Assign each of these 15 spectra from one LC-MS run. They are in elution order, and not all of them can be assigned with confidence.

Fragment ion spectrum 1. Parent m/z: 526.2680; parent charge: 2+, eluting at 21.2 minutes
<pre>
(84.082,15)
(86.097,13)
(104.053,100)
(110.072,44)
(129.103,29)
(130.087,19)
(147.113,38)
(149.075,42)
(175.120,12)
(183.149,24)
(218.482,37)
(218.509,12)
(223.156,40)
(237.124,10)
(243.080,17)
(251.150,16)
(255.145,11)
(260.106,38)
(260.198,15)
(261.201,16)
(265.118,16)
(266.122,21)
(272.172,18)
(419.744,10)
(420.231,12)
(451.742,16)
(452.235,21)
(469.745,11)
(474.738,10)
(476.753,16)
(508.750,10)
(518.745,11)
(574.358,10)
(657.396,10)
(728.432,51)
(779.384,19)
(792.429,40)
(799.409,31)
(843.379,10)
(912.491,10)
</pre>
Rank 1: MQAM(ox)K(cam)LEK, probability 0.30; or MQAM(ox)KLE(cam)K, probability 0.05
The site of the modification is ambiguous.
Measured neutral mass: 1050.521 Da
Peak assignments under the best match: 147.113: y1; 574.358: y4; 792.429: y6; 260.106: b2; 129.103: y1-H2O; 130.087: y1-NH3; 657.396: y5-CH4SO; 728.432: y6-CH4SO; 451.742: y7-H2O^2+; 452.235: y7-NH3^2+; 243.080: b2-NH3; 84.082: imm. K-NH3; 86.097: imm. L/I; 104.053: imm. M

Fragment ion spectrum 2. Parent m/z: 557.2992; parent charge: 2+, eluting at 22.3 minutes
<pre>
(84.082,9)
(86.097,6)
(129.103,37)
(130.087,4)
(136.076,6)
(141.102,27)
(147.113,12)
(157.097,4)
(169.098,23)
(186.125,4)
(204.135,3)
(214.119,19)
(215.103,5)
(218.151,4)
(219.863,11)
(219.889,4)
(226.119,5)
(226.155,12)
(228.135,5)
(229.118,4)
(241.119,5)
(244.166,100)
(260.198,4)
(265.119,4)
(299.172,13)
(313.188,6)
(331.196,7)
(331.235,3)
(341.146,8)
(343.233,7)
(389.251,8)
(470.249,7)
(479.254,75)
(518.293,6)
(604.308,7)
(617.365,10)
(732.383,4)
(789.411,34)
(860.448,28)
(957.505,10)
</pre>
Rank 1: GVPAGDVEK(cam)GK, probability 0.75
Measured neutral mass: 1112.584 Da
Peak assignments: 147.113: y1; 204.135: y2; 389.251: y3; 518.293: y4; 617.365: y5; 732.383: y6; 789.411: y7; 860.448: y8; 957.505: y9; 479.254: y9^2+; 157.097: b2; 130.087: y1-NH3; 186.125: y2-H2O; 470.249: y9-H2O^2+; 129.103: a2; 226.155: a3; 141.102: internal-PA-CO; 169.098: internal-PA; 215.103: internal-DV; 226.119: internal-PAG; 229.118: internal-VE; 341.146: internal-PAGD; 84.082: imm. K-NH3

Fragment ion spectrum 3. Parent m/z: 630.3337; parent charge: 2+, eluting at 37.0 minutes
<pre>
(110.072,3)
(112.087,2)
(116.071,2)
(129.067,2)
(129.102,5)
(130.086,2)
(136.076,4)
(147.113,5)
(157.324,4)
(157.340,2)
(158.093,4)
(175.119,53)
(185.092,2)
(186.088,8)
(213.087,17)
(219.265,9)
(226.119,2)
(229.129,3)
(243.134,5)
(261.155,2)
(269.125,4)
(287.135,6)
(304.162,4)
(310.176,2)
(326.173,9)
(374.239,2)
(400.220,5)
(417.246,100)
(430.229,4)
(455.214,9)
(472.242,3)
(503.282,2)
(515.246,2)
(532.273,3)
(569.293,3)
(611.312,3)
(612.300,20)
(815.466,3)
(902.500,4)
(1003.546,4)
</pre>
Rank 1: AGGATSAQIELNK, probability 0.90
PTMs: none | Calculated mass: 1258.6517 Da | Matched intensity: 14% | Bonds covered: 9 of 12 | Measured neutral mass: 1258.653 Da
Peak assignments: 147.113: y1; 261.155: y2; 374.239: y3; 503.282: y4; 815.466: y7; 902.500: y8; 1003.546: y9; 129.067: b2; 186.088: b3; 129.102: y1-H2O; 130.086: y1-NH3; 158.093: a3

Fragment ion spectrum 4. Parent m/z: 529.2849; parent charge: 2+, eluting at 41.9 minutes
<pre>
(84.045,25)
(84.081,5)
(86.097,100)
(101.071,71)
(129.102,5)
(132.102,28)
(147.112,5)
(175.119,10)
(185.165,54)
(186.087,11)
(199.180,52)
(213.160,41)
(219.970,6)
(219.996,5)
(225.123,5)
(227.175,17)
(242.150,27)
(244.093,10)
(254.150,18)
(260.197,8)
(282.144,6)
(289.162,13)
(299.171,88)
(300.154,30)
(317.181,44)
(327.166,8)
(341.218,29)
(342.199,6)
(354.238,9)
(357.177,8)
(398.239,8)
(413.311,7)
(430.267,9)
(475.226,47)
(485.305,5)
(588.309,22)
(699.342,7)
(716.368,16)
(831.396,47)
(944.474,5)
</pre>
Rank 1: LLDQIGEGGR, probability 0.99
PTMs: none | Calculated mass: 1056.5564 Da | Matched intensity: 63% | Bonds covered: 7 of 9 | Measured neutral mass: 1056.555 Da
Peak assignments: 175.119: y1; 289.162: y3; 475.226: y5; 588.309: y6; 716.368: y7; 831.396: y8; 944.474: y9; 227.175: b2; 342.199: b3; 699.342: y7-NH3; 199.180: a2; 244.093: internal-GEG; 282.144: internal-IGE-H2O; 299.171: internal-QIG; 300.154: internal-IGE; 357.177: internal-LDQ; 84.045: imm. E-H2O; 86.097: imm. L/I; 101.071: imm. Q

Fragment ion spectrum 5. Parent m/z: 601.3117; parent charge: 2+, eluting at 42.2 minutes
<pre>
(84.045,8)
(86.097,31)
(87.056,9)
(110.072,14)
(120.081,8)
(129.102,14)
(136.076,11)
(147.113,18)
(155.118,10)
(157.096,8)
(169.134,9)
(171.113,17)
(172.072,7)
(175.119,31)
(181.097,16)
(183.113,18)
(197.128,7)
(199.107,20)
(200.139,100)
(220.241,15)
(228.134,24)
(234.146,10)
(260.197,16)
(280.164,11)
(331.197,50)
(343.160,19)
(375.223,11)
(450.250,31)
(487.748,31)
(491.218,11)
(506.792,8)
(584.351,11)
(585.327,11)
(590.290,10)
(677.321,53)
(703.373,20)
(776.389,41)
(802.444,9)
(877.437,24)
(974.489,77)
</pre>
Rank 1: NLPTVSVNSDR, probability 0.99
PTMs: none | Calculated mass: 1200.6099 Da | Matched intensity: 58% | Bonds covered: 7 of 10 | Measured neutral mass: 1200.609 Da
Peak assignments: 175.119: y1; 491.218: y4; 590.290: y5; 677.321: y6; 776.389: y7; 877.437: y8; 974.489: y9; 487.748: y9^2+; 228.134: b2; 87.056: a1; 200.139: a2; 171.113: internal-PT-CO; 181.097: internal-PT-H2O; 199.107: internal-PT; 86.097: imm. L/I

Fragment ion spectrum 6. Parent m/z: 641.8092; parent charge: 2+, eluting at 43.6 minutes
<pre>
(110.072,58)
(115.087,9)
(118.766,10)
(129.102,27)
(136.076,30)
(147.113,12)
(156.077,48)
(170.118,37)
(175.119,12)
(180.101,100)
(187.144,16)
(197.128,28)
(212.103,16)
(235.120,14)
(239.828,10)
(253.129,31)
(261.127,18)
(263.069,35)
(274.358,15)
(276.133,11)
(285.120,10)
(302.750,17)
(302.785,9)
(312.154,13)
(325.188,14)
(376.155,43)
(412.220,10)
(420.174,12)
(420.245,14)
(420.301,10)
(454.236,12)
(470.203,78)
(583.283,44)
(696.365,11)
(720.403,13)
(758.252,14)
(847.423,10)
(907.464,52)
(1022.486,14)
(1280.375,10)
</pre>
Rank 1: IM(ox)DPNIIGQEH, probability 0.99
PTMs: oxidation on M2 | Calculated mass: 1281.6023 Da | Matched intensity: 52% | Bonds covered: 7 of 10 | Measured neutral mass: 1281.604 Da
Peak assignments: 156.077: y1; 285.120: y2; 470.203: y4; 583.283: y5; 696.365: y6; 907.464: y8; 454.236: y8^2+; 1022.486: y9; 261.127: b2; 376.155: b3; 197.128: b2-CH4SO; 312.154: b3-CH4SO; 212.103: internal-PN; 263.069: internal-M(ox)D; 325.188: internal-PNI; 110.072: imm. H

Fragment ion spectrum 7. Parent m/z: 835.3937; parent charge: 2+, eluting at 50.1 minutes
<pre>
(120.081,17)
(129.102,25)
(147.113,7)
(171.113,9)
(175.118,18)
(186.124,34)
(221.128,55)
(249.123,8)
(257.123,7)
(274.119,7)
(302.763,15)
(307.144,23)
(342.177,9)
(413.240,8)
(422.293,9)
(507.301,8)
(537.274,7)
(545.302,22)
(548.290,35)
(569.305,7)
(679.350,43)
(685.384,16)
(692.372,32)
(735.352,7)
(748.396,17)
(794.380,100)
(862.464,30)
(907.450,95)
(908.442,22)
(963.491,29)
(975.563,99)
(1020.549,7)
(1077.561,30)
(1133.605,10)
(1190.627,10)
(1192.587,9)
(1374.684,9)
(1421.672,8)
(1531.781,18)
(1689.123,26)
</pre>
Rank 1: TFDNDGLIDGDK(cam)FR, probability 0.75
Measured neutral mass: 1668.773 Da
Peak assignments: 175.118: y1; 507.301: y3; 679.350: y5; 794.380: y6; 907.450: y7; 1020.549: y8; 1077.561: y9; 1192.587: y10; 1421.672: y12; 249.123: b2; 221.128: a2; 171.113: internal-GL; 120.081: imm. F

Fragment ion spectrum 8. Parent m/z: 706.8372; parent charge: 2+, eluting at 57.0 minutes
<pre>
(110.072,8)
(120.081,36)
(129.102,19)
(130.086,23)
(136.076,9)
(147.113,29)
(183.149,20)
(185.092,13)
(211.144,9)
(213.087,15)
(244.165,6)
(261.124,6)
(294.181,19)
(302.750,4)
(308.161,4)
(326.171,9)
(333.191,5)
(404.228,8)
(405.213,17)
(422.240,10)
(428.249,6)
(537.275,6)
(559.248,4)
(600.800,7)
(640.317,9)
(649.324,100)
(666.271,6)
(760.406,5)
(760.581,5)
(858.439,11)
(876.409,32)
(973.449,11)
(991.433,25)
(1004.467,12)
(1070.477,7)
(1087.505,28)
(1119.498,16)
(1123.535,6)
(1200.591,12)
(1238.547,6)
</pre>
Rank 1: DPLNDTVVDQFK with a sodium ion in place of a proton (+21.982 Da) (unlocalised), probability 0.90
Measured neutral mass: 1411.660 Da
Peak assignments: 147.113: y1; 294.181: y2; 422.240: y3; 1087.505: y9; 1200.591: y10; 600.800: y10^2+; 649.324: y11^2+; 213.087: b2; 326.171: b3; 876.409: b8; 991.433: b9; 1119.498: b10; 129.102: y1-H2O; 130.086: y1-NH3; 404.228: y3-H2O; 405.213: y3-NH3; 1070.477: y9-NH3; 640.317: y11-H2O^2+; 308.161: b3-H2O; 185.092: a2; 183.149: internal-PL-CO; 211.144: internal-PL; 120.081: imm. F

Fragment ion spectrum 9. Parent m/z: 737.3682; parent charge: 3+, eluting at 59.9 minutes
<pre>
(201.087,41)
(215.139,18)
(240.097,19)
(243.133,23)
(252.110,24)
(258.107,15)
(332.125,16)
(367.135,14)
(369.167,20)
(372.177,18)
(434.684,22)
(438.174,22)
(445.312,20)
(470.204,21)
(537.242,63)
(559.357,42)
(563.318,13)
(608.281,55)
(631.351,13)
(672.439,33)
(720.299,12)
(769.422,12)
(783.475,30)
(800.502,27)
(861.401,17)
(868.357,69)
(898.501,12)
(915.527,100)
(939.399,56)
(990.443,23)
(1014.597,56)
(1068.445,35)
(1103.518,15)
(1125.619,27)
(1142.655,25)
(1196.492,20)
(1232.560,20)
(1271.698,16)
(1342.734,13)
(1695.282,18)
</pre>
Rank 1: HNDAVAEMAEQVDQLNK(cam)LK, probability 0.65; or HNDAVAEMAEQVDQLNKLK(cam), probability 0.05
The site of the modification is ambiguous.
Measured neutral mass: 2209.083 Da
Peak assignments under the best match: 445.312: y3; 559.357: y4; 672.439: y5; 800.502: y6; 915.527: y7; 1014.597: y8; 1142.655: y9; 1271.698: y10; 1342.734: y11; 252.110: b2; 367.135: b3; 438.174: b4; 537.242: b5; 608.281: b6; 369.167: b7^2+; 868.357: b8; 434.684: b8^2+; 939.399: b9; 470.204: b9^2+; 1068.445: b10; 1196.492: b11; 783.475: y6-NH3; 898.501: y7-NH3; 1125.619: y9-NH3; 563.318: y9-NH3^2+; 720.299: b7-NH3; 201.087: internal-AE; 240.097: internal-EQ-H2O; 258.107: internal-EQ; 332.125: internal-AEM

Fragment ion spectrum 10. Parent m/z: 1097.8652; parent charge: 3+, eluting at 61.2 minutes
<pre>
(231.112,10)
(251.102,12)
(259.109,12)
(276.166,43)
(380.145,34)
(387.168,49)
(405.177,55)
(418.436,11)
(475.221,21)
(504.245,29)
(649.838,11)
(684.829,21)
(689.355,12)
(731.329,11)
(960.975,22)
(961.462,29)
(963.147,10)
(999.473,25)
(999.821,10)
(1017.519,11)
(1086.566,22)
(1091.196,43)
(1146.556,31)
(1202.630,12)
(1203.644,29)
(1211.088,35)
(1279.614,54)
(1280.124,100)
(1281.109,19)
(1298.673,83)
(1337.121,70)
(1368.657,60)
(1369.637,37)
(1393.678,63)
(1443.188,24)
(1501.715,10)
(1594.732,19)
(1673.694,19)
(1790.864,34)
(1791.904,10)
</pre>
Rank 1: EFQVLDHEEELGIRPEPPQSVEYYETR picked at isotope +2, probability 0.99
PTMs: none | Calculated mass: 3288.5575 Da | Matched intensity: 67% | Bonds covered: 13 of 26 | Measured neutral mass: 3290.574 Da (M+2 peak)
Peak assignments: 276.166: y2; 731.329: y5; 1368.657: y11; 684.829: y11^2+; 1594.732: y13; 960.975: y16^2+; 1017.519: y17^2+; 1146.556: y19^2+; 1211.088: y20^2+; 1279.614: y21^2+; 1337.121: y22^2+; 1393.678: y23^2+; 405.177: b3; 504.245: b4; 1369.637: b11; 961.462: b16^2+; 1280.124: b22^2+; 1443.188: b24^2+; 259.109: b2-H2O; 387.168: b3-H2O; 1091.196: precursor-H2O^3+

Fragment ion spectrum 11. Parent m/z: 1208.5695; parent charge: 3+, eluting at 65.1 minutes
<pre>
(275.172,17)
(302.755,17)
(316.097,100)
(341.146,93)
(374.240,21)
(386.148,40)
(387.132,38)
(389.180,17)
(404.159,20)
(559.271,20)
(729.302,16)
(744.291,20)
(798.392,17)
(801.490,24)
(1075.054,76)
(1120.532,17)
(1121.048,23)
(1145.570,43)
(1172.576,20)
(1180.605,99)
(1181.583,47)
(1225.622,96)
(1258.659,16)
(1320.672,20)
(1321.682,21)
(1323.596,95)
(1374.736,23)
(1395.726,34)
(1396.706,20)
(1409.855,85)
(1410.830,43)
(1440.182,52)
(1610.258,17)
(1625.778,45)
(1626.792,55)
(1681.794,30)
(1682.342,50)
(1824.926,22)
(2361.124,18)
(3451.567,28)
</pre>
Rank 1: QM(ox)GAPDQPQYMPNPIDTNNVHLDNDLNSLVQK picked at isotope +1, probability 0.90
PTMs: oxidation on M2 | Calculated mass: 3621.6828 Da | Matched intensity: 47% | Bonds covered: 10 of 31 | Measured neutral mass: 3622.687 Da (M+1 peak)
Peak assignments: 275.172: y2; 374.240: y3; 801.490: y7; 1145.570: y10; 1258.659: y11; 1395.726: y12; 1075.054: y19^2+; 1180.605: y21^2+; 1440.182: y25^2+; 1610.258: y28^2+; 404.159: b4; 744.291: b7; 316.097: b3-NH3; 386.148: b4-H2O; 387.132: b4-NH3; 341.146: internal-PDQ; 389.180: internal-PQY

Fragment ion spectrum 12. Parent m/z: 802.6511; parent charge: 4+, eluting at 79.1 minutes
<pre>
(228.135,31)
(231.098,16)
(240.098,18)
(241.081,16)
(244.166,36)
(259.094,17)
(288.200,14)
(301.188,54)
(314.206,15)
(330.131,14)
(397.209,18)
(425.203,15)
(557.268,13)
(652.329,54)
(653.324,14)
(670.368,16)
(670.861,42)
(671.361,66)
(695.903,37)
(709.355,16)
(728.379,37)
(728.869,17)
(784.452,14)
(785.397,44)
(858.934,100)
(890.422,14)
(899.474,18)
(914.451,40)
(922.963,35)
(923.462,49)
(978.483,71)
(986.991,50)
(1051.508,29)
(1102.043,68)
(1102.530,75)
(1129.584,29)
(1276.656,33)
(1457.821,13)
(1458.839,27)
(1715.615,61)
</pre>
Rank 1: EEAINLGYLTEQQFNDWVRPEQMLGPK picked at isotope +2, probability 0.99
PTMs: none | Calculated mass: 3204.5550 Da | Matched intensity: 70% | Bonds covered: 14 of 26 | Measured neutral mass: 3206.575 Da (M+2 peak)
Peak assignments: 244.166: y2; 301.188: y3; 899.474: y8; 670.861: y11^2+; 728.379: y12^2+; 785.397: y13^2+; 858.934: y14^2+; 922.963: y15^2+; 986.991: y16^2+; 1051.508: y17^2+; 1102.043: y18^2+; 259.094: b2; 330.131: b3; 890.422: b8; 914.451: y15-NH3^2+; 978.483: y16-NH3^2+; 241.081: b2-H2O; 425.203: b4-H2O; 652.329: b6-H2O; 653.324: b6-NH3; 709.355: b7-H2O; 231.098: a2; 228.135: internal-IN; 671.361: y11^2+ isotope; 923.462: y15^2+ isotope

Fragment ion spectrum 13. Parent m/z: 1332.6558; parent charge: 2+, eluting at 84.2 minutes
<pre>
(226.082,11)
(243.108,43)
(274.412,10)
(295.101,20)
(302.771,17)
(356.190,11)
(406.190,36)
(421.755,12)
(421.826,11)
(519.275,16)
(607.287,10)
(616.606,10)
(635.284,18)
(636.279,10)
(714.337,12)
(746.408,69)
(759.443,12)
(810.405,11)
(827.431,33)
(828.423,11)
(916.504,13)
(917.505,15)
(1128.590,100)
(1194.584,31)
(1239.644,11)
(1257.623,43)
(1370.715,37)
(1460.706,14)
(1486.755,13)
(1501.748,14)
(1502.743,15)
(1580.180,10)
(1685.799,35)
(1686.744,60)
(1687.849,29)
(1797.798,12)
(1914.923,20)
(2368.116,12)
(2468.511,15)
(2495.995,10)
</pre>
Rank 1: GYLDWITQAEDIEPDAVGGLISDGK picked at isotope +2, probability 0.90
PTMs: none | Calculated mass: 2661.2810 Da | Matched intensity: 48% | Bonds covered: 10 of 24 | Measured neutral mass: 2663.297 Da (M+2 peak)
Peak assignments: 406.190: y4; 519.275: y5; 746.408: y8; 916.504: y10; 1128.590: y12; 1257.623: y13; 1370.715: y14; 1685.799: y17; 1914.923: y19; 635.284: b5; 1239.644: y13-H2O; 607.287: a5; 917.505: y10 isotope

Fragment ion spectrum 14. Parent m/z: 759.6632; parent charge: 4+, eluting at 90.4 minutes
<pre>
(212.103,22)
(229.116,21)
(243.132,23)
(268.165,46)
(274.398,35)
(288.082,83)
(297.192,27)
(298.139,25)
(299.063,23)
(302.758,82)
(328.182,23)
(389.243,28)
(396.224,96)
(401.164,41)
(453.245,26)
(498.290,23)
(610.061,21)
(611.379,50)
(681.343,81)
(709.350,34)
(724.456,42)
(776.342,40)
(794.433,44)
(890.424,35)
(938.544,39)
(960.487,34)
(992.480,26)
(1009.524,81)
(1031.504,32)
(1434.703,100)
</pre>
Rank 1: LGIVDLLVDPLGPGLQPAEQNTIEYLEK picked at isotope +1, probability 0.80; or LGIVDLLVDPLGPGLQ(deam)PAEQNTIEYLEK, probability 0.10
A deamidated peptide is hard to tell from a heavier isotope of the unmodified one.
Measured neutral mass: 3034.624 Da (M+1 peak)
Peak assignments under the best match: 389.243: y3; 681.343: y5; 794.433: y6; 1009.524: y8; 1434.703: y12; 498.290: b5; 611.379: b6; 724.456: b7; 938.544: b9; 992.480: y8-NH3; 709.350: y12-NH3^2+; 212.103: internal-GPG; 229.116: internal-DL; 243.132: internal-IE; 268.165: internal-PLG; 298.139: internal-PAE; 396.224: internal-PGLQ

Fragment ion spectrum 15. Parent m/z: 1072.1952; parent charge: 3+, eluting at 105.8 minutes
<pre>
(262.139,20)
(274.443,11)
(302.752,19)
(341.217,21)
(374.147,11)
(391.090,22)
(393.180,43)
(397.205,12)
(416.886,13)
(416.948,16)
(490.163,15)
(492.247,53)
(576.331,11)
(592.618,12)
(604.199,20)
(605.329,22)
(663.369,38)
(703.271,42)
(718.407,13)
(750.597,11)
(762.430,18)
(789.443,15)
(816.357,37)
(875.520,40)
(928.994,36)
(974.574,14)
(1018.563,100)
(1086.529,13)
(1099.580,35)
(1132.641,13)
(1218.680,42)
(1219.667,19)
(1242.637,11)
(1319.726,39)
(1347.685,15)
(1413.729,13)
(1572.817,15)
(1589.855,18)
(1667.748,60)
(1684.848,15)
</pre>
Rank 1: NVC(cam)DDVIM(ox)DFDGLIAAQTSLGTAAIIVMDK picked at isotope +2, probability 0.90
PTMs: carbamidomethylation on C3 and oxidation on M8 | Calculated mass: 3211.5451 Da | Matched intensity: 51% | Bonds covered: 14 of 29 | Measured neutral mass: 3213.564 Da (M+2 peak)
Peak assignments: 262.139: y2; 393.180: y3; 492.247: y4; 605.329: y5; 718.407: y6; 789.443: y7; 1018.563: y10; 1218.680: y12; 1319.726: y13; 1589.855: y16; 374.147: b3; 604.199: b5; 703.271: b6; 816.357: b7; 1572.817: y16-NH3; 391.090: internal-C(cam)DD

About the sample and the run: Species: Drosophila melanogaster. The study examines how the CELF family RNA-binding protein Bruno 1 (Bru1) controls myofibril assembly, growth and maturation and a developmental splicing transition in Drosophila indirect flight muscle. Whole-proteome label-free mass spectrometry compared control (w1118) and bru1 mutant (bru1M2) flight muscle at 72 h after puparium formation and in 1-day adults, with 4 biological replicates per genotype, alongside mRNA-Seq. The sample: material: flight muscle. Protease for the digest: trypsin. Instrument: Q Exactive HF; fragmentation: HCD.